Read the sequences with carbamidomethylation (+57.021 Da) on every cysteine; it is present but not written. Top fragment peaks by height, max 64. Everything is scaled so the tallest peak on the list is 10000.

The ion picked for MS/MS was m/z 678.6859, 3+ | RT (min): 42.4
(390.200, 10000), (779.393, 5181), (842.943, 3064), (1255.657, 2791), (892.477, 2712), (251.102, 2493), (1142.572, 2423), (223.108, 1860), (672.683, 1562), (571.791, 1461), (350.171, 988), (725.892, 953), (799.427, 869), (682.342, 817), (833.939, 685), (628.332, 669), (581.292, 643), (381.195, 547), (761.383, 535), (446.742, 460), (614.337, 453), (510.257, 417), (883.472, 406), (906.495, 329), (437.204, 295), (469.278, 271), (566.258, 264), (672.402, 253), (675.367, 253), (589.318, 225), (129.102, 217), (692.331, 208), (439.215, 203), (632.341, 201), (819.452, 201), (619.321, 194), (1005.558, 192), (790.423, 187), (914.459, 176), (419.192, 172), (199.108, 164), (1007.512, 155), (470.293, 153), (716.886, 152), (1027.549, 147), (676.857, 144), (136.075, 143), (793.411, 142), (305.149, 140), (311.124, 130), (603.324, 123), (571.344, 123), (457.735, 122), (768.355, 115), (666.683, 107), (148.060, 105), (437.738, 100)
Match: SYVSFTTKLDIPTAAKYE
Estimated probability: 99%
Elemental formula: C94H144N20O30
Theoretical neutral mass: 2033.0357 Da
Share of listed intensity explained: 94%
Bonds covered: 15 of 17
Neutral mass: 2033.036 Da
Residues whose order the peaks leave open: S1-Y2, T7-K8
Marked peaks:
136.08	immonium Y
148.06	y1+
199.11	internal-PT
223.11	a2+
251.10	b2+
311.12	y2+
350.17	b3+
381.20	y7-H2O++
390.20	y7++
419.19	b4-H2O+
437.20	b4+
437.74	y8-H2O++
439.22	y3+
446.74	y8++
457.74	b8++
469.28	internal-PTAAK
510.26	y4+
566.26	b5-H2O+
571.79	b10++
581.29	y5+
619.32	b11-H2O++
628.33	b11++
632.34	internal-PTAAKY
672.68	prec-H2O+++
675.37	y12++
676.86	b12++
682.34	y6+
716.89	y13-H2O++
725.89	y13++
761.38	y7-H2O+
768.36	b7-H2O+
779.39	y7+
790.42	y14-H2O++
799.43	y14++
833.94	y15-H2O++
842.94	y15++
883.47	y16-H2O++
892.48	y8+
914.46	b8+
1007.51	y9+
1027.55	b9+
1142.57	b10+
1255.66	b11+

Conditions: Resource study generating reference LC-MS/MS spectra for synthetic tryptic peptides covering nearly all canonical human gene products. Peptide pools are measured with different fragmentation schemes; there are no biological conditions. Sample details: run type: standard. Fragmentation type: HCD. Material: synthetic peptides.